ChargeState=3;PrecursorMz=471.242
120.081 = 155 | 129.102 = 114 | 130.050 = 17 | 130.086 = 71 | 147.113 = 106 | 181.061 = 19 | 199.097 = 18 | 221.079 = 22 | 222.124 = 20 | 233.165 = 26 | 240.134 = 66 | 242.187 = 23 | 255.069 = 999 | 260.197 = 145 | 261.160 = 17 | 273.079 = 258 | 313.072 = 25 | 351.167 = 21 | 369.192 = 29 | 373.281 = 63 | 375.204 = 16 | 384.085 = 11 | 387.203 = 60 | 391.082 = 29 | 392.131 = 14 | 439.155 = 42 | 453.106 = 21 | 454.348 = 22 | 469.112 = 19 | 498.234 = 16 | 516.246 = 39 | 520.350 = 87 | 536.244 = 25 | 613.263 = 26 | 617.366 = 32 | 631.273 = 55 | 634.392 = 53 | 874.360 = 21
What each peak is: y1 +K = 147.113; y2 +L = 260.197; y3 +I = 373.281; y4 +F = 520.350; y5 +N = 634.392; y1-H2O = 129.102; y1-NH3 = 130.086; y2-H2O = 242.187; y5-NH3 = 617.366; b2-H2O = 240.134; b3-H2O = 387.203; b4-H2O = 516.246; b5-H2O = 631.273; b7-H2O = 874.360; internal NFI = 375.204; immonium F = 120.081
Plausible peptides:
1. EKFEDENFILK: very high
Mods: none; Elemental formula: C65H98N14O21; Observed mass: 1410.704 Da; Cleavage: one end was not made by the enzyme; Order not shown by the fragments: E1-E6

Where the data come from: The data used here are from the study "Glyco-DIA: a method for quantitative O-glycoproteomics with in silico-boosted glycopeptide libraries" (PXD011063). Species sampled: Homo sapiens. Sample details: material: serum; depletion: top 12 abundant proteins depleted; extract: Jacalin lectin enrichment (T/Tn glycopeptides), high-pH fractionated. enzyme=trypsin. Tandem mass spectra were obtained on Orbitrap Fusion by means of HCD fragmentation.